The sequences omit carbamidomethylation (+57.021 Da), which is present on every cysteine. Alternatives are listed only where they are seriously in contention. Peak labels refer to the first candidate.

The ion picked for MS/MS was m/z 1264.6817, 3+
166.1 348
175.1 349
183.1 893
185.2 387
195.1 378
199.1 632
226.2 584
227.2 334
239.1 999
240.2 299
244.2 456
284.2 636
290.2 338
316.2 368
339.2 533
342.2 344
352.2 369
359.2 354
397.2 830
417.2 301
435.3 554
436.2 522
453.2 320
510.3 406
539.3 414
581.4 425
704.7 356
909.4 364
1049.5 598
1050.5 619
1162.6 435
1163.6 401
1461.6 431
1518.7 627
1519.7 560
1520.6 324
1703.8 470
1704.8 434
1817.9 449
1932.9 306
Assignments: 175.1 (y1) | 239.1 (b2) | 352.2 (b3) | 453.2 (b4) | 704.7 (b13++) | 909.4 (y18++) | 1049.5 (y10) | 1162.6 (y11) | 1163.6 (y11 isotope) | 1461.6 (y14) | 1518.7 (y15) | 1519.7 (y15 isotope) | 1703.8 (y17) | 1704.8 (y17 isotope)
Best hit: HTITPQLSTEDNALLLIDLGKGNNALGATALAQVYR (confidence 90%)
Modifications: none | Molecular formula: C166H275N47O54 | Precursor error: +0.4 ppm | Explained intensity: 36% | Organism: Escherichia coli | Order not shown by the fragments: H1-T2, P5-A13, L14-D18, G20-K21, N23-A25, G27-Y35

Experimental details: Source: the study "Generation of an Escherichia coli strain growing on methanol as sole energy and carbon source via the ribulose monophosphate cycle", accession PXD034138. The sample analysed here came from Escherichia coli. Recorded for this sample: material: cells. Digestion enzyme: trypsin. Source instrument: Orbitrap Fusion Lumos. Fragment m/z values are accurate only to about 0.5.